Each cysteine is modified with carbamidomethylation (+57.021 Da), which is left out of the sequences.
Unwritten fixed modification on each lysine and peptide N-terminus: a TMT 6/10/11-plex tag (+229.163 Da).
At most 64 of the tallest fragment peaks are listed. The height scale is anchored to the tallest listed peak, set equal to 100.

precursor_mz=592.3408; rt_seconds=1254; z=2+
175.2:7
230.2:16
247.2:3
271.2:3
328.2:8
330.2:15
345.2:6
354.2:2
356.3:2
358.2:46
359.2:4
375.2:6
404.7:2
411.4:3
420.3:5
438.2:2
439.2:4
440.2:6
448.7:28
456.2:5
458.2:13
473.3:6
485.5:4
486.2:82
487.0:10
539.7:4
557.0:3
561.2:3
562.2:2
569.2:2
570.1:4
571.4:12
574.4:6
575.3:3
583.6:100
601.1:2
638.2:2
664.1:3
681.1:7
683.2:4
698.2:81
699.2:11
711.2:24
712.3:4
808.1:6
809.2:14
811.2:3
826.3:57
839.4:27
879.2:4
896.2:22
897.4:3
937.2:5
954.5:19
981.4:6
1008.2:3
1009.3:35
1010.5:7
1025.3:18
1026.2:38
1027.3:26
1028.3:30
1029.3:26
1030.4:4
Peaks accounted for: 175.2 -> y1, 345.2 -> y3, 473.3 -> y4, 601.1 -> y5, 698.2 -> y6, 826.3 -> y7, 358.2 -> b1, 486.2 -> b2, 711.2 -> b4, 839.4 -> b5, 896.2 -> b6, 1009.3 -> b7, 271.2 -> y2-NH3, 328.2 -> y3-NH3, 456.2 -> y4-NH3, 809.2 -> y7-NH3, 330.2 -> a1, 458.2 -> a2, 981.4 -> a7, 583.6 -> precursor-H2O²⁺, 359.2 -> b1 iso1, 487.0 -> b2 iso1, 699.2 -> y6 iso1, 712.3 -> b4 iso1, 897.4 -> b6 iso1, 1010.5 -> b7 iso1
Best candidate: QQPQQGLR, 99%
Modified residues: only the fixed ones
Molecular formula: C47[13C]4H87N16[15N]O15
Calculated monoisotopic mass: 1182.6672 Da
Mass error: -0.1 ppm
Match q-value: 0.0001
Protein match: Atlastin-2 (Atl2, Q6PA06)
Residues: 11-18
Protein's organism: Mus musculus

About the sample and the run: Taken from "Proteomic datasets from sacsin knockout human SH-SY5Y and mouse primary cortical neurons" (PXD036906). The sample was taken from Mus musculus. The protein sample was treated with trypsin for digestion. The technique used to fragment the peptides was CID. Fragment tolerance: 0.5 m/z.